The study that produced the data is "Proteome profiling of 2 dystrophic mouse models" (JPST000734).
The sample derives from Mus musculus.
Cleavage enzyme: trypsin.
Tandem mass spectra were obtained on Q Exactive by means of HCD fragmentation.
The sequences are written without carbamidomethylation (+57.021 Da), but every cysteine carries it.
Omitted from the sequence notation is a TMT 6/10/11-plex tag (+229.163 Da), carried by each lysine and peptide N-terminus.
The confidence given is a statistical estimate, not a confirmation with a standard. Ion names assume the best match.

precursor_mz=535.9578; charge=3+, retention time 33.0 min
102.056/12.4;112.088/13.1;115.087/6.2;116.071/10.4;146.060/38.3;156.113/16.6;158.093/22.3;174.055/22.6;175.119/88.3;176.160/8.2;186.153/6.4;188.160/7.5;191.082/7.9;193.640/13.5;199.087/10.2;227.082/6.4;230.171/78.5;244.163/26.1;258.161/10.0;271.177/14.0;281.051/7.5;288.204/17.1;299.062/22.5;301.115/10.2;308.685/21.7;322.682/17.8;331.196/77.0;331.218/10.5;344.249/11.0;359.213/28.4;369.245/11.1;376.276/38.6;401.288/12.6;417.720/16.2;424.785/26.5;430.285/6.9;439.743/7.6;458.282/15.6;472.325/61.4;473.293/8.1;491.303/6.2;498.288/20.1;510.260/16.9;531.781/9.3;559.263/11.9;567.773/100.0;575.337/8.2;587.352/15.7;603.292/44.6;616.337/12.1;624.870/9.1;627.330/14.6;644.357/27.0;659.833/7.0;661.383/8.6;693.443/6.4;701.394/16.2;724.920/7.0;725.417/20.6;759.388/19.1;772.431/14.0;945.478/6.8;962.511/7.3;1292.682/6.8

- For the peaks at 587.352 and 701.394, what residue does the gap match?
  gap=114.042; residue=asparagine (N); residue mass=114.043

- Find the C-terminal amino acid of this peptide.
  It is arginine (R).

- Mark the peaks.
  175.119 (y1) | 288.204 (y2) | 401.288 (y3) | 472.325 (y4) | 587.352 (y5) | 701.394 (y6) | 772.431 (y7) | 962.511 (y8) | 193.640 (b1^2) | 258.161 (b2^2) | 644.357 (b3) | 322.682 (b3^2) | 417.720 (b4^2) | 510.260 (b6^2) | 567.773 (b7^2) | 603.292 (b8^2) | 659.833 (b9^2) | 158.093 (y1-NH3) | 271.177 (y2-NH3) | 945.478 (y8-NH3) | 498.288 (b2-NH3) | 627.330 (b3-NH3) | 559.263 (b7-NH3^2) | 301.115 (int. AND) | 102.056 (imm E) | 112.088 (imm R-NH3) | 230.171 (cleaved tag)

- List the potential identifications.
  REEW[Trp->Kynurenin]ANDALLR
How sure: high, 90%

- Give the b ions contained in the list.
  b1, b2, b3, b4, b6, b7, b8 and b9.

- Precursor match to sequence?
  Referenced to the computed m/z of 535.9564, the error is +2.6 ppm.

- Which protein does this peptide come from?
  Ecto-ADP-ribosyltransferase 3 (Art3, Q8R2G4), residues 57 to 67.

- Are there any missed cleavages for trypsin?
  1 left uncut: after R1.